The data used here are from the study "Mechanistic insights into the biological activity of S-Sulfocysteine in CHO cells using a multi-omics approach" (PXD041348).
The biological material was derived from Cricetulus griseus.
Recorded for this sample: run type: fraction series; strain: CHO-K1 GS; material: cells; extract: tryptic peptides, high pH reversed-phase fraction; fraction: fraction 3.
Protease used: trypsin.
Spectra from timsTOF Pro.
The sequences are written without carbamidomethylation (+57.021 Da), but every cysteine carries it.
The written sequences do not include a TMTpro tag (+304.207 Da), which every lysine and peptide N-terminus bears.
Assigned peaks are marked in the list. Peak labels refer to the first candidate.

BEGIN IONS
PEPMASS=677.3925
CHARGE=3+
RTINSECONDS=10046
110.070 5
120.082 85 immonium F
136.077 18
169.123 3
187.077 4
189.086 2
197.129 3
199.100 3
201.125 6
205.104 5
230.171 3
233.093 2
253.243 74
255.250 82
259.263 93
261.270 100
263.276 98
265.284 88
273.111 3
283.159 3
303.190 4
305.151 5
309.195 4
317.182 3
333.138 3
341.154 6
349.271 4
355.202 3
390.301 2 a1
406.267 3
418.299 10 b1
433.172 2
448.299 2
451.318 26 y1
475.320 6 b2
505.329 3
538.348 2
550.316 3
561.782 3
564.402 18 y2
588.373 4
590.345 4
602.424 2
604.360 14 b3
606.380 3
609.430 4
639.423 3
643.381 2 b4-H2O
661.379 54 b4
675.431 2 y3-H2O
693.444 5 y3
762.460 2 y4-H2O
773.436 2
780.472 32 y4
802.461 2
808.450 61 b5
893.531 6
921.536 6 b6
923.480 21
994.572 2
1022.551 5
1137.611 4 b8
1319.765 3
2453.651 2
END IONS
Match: IGEGFLTDLSELK
Certainty: 99%
Mods: only the fixed ones; Formula: C80[13C]14H154N16[15N]4O28; Calculated monoisotopic mass: 2029.1593 Da; Explained intensity: 32%; Cleavages seen: 11 of 12; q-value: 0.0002